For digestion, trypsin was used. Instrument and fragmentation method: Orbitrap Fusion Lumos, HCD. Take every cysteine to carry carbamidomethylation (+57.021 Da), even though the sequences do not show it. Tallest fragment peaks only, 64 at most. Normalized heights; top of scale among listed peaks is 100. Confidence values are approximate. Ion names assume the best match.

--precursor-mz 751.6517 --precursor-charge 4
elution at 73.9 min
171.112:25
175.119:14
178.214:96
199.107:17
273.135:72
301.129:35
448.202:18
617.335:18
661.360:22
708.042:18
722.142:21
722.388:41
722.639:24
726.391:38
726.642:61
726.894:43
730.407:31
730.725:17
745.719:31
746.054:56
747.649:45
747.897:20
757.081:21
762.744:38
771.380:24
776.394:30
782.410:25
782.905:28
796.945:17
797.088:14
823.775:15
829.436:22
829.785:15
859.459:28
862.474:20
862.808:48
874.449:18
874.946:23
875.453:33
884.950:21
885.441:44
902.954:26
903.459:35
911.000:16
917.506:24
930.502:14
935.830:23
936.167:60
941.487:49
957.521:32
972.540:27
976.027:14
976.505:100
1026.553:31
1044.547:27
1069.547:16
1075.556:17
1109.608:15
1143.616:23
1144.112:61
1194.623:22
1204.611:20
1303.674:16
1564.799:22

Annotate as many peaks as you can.
175.119 -> y1 +R | 730.407 -> y7 | 859.459 -> y8 +E | 972.540 -> y9 +L | 1109.608 -> y10 +H | 796.945 -> y13^2+ +LK[+114.0429]Q | 976.027 -> y16^2+ +MNL | 1026.553 -> y17^2+ +T | 1143.616 -> y19^2+ +PH | 762.744 -> y19^3+ | 829.436 -> y21^3+ +VT | 862.474 -> y22^3+ +V | 935.830 -> y24^3+ +GY | 726.391 -> y25^4+ +P | 199.107 -> b2 +TP | 617.335 -> b6 | 874.946 -> b15-H2O^2+ | 875.453 -> b15-NH3^2+ | 171.112 -> a2 | 726.642 -> y25^4+ isotope | 726.894 -> y25^4+ 2nd isotope | 862.808 -> y22^3+ isotope | 936.167 -> y24^3+ isotope | 1144.112 -> y19^2+ isotope

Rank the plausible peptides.
#1 TPGYVVTPHTMNLLK[+114.0429]QHLEITGGQVR (high)